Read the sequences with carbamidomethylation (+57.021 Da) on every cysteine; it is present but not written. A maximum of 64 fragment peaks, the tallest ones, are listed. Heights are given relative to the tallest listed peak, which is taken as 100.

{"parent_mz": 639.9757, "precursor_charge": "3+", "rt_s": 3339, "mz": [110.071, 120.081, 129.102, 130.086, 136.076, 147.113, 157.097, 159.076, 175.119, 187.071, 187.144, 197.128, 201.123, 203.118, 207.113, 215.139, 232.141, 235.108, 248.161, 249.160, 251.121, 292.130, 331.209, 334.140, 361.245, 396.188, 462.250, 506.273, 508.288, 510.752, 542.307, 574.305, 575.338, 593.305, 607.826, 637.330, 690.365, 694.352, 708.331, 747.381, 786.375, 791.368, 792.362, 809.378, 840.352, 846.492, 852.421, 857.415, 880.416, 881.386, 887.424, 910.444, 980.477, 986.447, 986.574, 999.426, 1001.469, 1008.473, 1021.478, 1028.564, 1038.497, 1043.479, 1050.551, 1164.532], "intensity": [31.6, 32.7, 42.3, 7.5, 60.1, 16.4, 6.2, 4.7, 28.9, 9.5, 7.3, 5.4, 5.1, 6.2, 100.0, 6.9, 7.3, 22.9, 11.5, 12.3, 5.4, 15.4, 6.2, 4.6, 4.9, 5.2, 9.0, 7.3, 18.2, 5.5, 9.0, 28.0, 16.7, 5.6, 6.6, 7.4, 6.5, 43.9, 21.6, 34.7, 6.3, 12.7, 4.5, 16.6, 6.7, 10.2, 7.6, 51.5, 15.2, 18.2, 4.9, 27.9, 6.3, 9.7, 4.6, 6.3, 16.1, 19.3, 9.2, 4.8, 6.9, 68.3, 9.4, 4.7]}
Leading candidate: RYSVSDTAQYGDLMVGR - 0.99
Modified residues: none
Monoisotopic mass: 1916.9051 Da
Backbone bonds with an ion: 13 of 16
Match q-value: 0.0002
Observed mass: 1916.905 Da
Order not shown by the fragments: R1-V4
Labelled peaks: {"136.076": "imm(Y)", "175.119": "y1+", "232.141": "y2+", "331.209": "y3+", "396.188": "b7-H2O++", "462.250": "y4+", "506.273": "b4+", "510.752": "y9-H2O++", "575.338": "y5+", "593.305": "b5+", "690.365": "y6+", "708.331": "b6+", "747.381": "y7+", "791.368": "b7-H2O+", "809.378": "b7+", "852.421": "a8+", "880.416": "b8+", "910.444": "y8+", "980.477": "a9+", "1008.473": "b9+", "1021.478": "y9-NH3+", "1038.497": "y9+"}

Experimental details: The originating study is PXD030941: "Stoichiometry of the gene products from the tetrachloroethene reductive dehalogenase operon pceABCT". The specimen is from Dehalobacter restrictus. Proteolysis: trypsin. Mass spectrometer: Orbitrap Exploris 480. Fragmentation method: HCD.